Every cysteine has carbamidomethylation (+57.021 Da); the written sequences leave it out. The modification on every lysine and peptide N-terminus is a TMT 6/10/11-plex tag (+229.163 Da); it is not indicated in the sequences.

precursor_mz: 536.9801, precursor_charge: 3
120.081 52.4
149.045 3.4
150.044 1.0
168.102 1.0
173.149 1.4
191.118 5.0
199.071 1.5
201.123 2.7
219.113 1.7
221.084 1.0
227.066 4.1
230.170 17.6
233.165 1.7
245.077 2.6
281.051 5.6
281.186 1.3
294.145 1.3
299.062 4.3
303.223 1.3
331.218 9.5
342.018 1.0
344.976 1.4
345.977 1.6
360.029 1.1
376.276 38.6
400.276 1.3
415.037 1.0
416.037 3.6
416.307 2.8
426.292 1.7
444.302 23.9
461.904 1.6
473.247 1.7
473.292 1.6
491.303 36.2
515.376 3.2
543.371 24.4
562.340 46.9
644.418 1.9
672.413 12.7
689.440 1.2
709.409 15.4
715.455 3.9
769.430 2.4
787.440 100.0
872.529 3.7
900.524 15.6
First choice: TLVEDLFADK [99%]
Modified residues: only the fixed ones
Chemical formula: C68[13C]8H123N13[15N]2O22
Calculated mass: 1607.9176 Da
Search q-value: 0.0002
Observed mass: 1607.918 Da
Residues the ladder does not order: none
Peak identities: 120.081: imm F, 191.118: internal FA-CO, 219.113: internal FA, 227.066: internal ED-H2O, 230.170: tag ion, 245.077: internal ED, 303.223: a1+, 331.218: b1+, 376.276: y1+, 416.307: a2+, 426.292: b2-H2O+, 444.302: b2+, 473.292: y2-H2O+, 491.303: y2+, 515.376: a3+, 543.371: b3+, 562.340: y3+, 644.418: a4+, 672.413: b4+, 709.409: y4+, 769.430: b5-H2O+, 787.440: b5+, 872.529: a6+, 900.524: b6+

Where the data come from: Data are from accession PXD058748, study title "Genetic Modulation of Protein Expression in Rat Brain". Sample origin: Rattus norvegicus. Sample conditions: material: whole brain. Protein cleavage by trypsin. Peptides were fragmented with HCD and the spectra were recorded on Orbitrap Fusion.